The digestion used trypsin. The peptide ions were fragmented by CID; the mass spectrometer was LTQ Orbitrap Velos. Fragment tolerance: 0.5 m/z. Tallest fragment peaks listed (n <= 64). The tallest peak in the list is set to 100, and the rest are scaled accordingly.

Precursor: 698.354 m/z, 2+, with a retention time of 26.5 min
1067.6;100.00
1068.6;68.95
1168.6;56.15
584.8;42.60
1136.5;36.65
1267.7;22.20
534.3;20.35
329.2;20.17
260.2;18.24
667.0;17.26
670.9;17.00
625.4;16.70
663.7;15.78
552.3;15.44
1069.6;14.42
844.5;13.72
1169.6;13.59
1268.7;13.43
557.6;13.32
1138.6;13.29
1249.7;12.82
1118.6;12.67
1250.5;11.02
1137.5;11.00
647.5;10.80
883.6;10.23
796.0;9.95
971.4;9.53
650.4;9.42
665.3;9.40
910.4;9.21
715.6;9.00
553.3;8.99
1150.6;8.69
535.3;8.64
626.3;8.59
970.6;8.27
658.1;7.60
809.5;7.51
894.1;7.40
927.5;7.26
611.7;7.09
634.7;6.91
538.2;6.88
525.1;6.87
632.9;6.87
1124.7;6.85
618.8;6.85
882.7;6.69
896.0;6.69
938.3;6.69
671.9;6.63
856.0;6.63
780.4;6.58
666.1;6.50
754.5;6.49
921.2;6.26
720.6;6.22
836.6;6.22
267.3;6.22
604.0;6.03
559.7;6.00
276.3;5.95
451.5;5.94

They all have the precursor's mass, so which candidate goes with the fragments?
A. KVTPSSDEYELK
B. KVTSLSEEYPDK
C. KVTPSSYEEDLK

It's A: KVTPSSDEYELK.

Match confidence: 0.99
Peak labels: {"1067.6": "y9", "1068.6": "y9+i", "1168.6": "y10", "584.8": "y10(2+)", "1136.5": "b10", "1267.7": "y11", "534.3": "y4-H2O or y9(2+)", "329.2": "b3", "260.2": "y2", "625.4": "b11(2+) or y11-H2O(2+)", "552.3": "y4", "844.5": "b8", "1169.6": "y10+i", "1268.7": "y11+i", "1118.6": "b10-H2O", "1137.5": "b10+i", "883.6": "y7", "715.6": "b7", "1150.6": "y10-H2O", "970.6": "y8"}